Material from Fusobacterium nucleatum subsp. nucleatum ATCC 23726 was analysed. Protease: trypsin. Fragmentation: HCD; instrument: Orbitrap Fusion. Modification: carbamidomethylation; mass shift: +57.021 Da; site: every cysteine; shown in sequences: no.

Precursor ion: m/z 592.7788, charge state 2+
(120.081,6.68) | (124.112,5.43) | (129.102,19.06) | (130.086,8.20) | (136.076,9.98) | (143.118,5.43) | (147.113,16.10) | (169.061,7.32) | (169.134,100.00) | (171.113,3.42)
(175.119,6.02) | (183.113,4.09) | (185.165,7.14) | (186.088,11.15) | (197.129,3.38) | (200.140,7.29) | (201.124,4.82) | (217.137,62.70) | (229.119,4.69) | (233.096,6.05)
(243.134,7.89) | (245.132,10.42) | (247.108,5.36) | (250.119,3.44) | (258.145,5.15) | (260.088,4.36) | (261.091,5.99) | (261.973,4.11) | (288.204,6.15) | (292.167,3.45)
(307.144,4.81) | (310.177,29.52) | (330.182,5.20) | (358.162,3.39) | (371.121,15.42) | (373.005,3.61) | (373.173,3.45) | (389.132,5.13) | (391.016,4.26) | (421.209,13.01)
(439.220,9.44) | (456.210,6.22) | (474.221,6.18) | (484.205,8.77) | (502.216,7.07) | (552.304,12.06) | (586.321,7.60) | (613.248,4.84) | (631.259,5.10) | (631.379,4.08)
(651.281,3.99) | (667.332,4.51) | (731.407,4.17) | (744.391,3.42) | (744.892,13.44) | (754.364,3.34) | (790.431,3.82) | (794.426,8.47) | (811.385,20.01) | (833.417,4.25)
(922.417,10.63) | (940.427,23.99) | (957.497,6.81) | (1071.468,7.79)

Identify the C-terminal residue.
K, lysine.

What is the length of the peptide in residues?
The peptide is 10 residues long.

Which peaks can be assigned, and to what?
147.11 y1, 310.18 y2, 439.22 y3, 552.30 y4, 667.33 y5, 754.36 y6, 811.39 y7, 940.43 y8, 1071.47 y9, 245.13 b2, 129.10 y1-H2O, 130.09 y1-NH3, 292.17 y2-H2O, 421.21 y3-H2O, 922.42 y8-H2O, 217.14 a2, 260.09 int. GSD, 358.16 int. DLE, 373.17 int. GSDL, 389.13 int. EGSD, 136.08 Y immonium

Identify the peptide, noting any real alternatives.
LMEGSDLEYK
Posterior probability: 99%
Runners-up: none

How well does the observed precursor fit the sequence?
0.0 ppm, based on a calculated m/z of 592.7788.

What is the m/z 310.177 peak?
Ion y2 is the peak at m/z 310.177: the last 2 residues (YK), charge 1+.